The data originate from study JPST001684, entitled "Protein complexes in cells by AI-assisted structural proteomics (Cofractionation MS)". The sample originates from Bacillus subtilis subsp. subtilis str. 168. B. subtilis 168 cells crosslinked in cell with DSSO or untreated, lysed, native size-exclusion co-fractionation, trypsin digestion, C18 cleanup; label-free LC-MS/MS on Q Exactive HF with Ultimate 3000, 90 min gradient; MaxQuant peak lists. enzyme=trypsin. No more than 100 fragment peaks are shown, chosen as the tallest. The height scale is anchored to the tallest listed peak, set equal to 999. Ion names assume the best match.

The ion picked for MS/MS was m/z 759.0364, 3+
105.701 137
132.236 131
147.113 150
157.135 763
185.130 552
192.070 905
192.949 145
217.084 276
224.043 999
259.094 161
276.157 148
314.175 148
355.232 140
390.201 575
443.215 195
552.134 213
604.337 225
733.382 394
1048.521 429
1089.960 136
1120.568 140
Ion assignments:
147.113,y1
157.135,a2
185.130,b2
217.084,internal-SE
259.094,internal-EE
276.157,y2
314.175,b3
390.201,y3
443.215,b4
604.337,y5
733.382,y6
1048.521,y9
Leading candidate: AIEEVAAGASEQASEVETINEK (90%)
Precursor error: +0.5 ppm
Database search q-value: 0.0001
Taxon: Bacillus subtilis
Precursor neutral mass: 2274.087 Da
Stretches of unproven order: A1-I2, V5-A13, S14-V16, T18-I19